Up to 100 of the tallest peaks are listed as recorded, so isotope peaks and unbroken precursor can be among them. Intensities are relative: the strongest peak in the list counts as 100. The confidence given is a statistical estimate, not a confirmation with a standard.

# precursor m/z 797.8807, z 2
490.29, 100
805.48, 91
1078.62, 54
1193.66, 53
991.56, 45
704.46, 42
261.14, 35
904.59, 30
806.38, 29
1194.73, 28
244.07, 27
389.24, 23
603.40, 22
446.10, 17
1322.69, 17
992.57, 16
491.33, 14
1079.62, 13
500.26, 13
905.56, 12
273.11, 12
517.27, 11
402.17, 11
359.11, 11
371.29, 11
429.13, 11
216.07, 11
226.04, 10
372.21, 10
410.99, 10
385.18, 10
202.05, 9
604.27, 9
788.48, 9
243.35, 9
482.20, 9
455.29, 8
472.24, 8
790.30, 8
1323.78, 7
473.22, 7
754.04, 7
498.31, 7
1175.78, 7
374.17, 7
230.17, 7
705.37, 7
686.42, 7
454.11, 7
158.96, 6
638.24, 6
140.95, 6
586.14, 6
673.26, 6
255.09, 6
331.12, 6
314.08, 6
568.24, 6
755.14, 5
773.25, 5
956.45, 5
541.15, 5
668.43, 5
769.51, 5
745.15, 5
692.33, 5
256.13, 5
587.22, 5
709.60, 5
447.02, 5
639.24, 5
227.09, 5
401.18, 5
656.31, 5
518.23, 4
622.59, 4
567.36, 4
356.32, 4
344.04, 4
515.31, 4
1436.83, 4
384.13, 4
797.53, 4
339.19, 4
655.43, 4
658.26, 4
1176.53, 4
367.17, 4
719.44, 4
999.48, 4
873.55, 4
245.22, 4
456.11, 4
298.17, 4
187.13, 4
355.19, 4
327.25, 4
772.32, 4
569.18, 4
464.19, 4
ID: ASNEDSSVTTITQNK
Chance of being right: 0.99
Mods: none
Molecular formula: C63H107N19O29
Backbone bonds with an ion: 12 of 14
Taxon: Ruminiclostridium cellulolyticum
Observed mass: 1593.747 Da
Specificity: one end was not made by the enzyme
Order taken from the database: A1-S2, N14-K15
Fragment assignments:
255.09: b3-18
261.14: y2
273.11: b3
371.29: y3-18
374.17: a4
384.13: b4-18
385.18: b4-17
389.24: y3
402.17: b4
472.24: y4-18
490.29: y4
491.33: y4 iso1
500.26: b5-17
517.27: b5
518.23: b5 iso1
603.40: y5
604.27: b6
673.26: b7-18
686.42: y6-18
704.46: y6
705.37: y6 iso1
772.32: b8-18
773.25: b8-17
788.48: y7-17
790.30: b8
805.48: y7
806.38: y7 iso1
904.59: y8
905.56: y8 iso1
991.56: y9
992.57: y9 iso1
1078.62: y10
1079.62: y10 iso1
1176.53: y11-17
1193.66: y11
1194.73: y11 iso1
1322.69: y12
1323.78: y12 iso1
1436.83: y13

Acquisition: The sample: organism: Ruminiclostridium cellulolyticum + Desulfovibrio vulgaris + Methanospirillum hungatei + Methanosaeta concilii; strain: H10 + Hildenborough + JF-1 + GP6; material: cells (quad-culture cell pellet); medium: modified VM medium with 10 g/L cellulose. The enzyme used for digestion was trypsin. Run on LTQ Orbitrap Elite, fragmented with HCD. Low-resolution MS/MS; allow 0.5 m/z on fragment masses.